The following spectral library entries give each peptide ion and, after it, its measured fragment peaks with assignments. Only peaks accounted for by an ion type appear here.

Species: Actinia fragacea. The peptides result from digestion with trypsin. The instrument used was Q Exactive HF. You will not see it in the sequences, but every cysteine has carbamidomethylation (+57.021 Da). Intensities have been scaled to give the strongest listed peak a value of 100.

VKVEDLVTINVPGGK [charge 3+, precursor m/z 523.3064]
102.055=6 [imm E]  129.102=29 [y1-H2O]  130.086=8 [y1-NH3]  147.112=17 [y1]  155.081=9 [int(PG)]  173.128=23 [int(VT-CO)]
186.123=7 [y2-H2O]  187.144=21 [int(TI-CO)]  201.123=14 [int(VT)]  215.139=6 [int(TI)]  228.133=7 [int(IN)]  261.155=8 [y3]
329.181=7 [int(TIN)]  358.207=100 [y4]  457.275=11 [y5]  684.393=32 [b6]  783.459=8 [b7]  785.448=26 [y8]
866.497=7 [b8-H2O]  884.506=7 [b8]
Posterior probability: 99%